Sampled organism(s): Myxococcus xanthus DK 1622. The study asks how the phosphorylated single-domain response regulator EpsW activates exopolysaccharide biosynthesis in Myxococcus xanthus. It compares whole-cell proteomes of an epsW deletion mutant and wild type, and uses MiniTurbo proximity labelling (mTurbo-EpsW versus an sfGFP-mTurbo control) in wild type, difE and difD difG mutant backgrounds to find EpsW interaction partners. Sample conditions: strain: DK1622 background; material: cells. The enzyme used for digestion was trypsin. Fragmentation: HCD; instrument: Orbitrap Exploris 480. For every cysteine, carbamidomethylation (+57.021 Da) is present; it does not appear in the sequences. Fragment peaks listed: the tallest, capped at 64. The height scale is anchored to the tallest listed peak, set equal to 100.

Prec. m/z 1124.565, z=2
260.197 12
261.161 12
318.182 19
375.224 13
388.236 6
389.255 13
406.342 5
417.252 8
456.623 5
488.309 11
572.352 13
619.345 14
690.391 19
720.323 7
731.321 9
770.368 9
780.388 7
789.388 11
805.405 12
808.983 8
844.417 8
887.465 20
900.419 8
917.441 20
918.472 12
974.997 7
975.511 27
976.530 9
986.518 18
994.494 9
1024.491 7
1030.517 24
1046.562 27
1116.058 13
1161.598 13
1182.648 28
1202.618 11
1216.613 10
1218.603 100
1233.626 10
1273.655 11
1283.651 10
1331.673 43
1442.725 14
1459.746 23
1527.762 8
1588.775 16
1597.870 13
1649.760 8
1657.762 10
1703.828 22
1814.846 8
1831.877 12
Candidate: LFGVQDEQIGDAGLDAMLDLK (confidence 99%)
Chemical formula: C98H158N24O34S | Share of listed intensity explained: 66% | Cleavages seen: 17 of 20 | Species: Myxococcus xanthus
Peaks accounted for: 260.197 y2, 375.224 y3, 488.309 y4, 619.345 y5, 690.391 y6, 805.405 y7, 975.511 y9, 1046.562 y10, 1161.598 y11, 1218.603 y12, 1331.673 y13, 1459.746 y14, 1588.775 y15, 1703.828 y16, 1831.877 y17, 994.494 y19^2+, 261.161 b2, 318.182 b3, 417.252 b4, 789.388 b7, 917.441 b8, 1030.517 b9, 1442.725 y14-NH3, 1814.846 y17-NH3, 900.419 b8-NH3, 389.255 a4, 1116.058 precursor-NH3^2+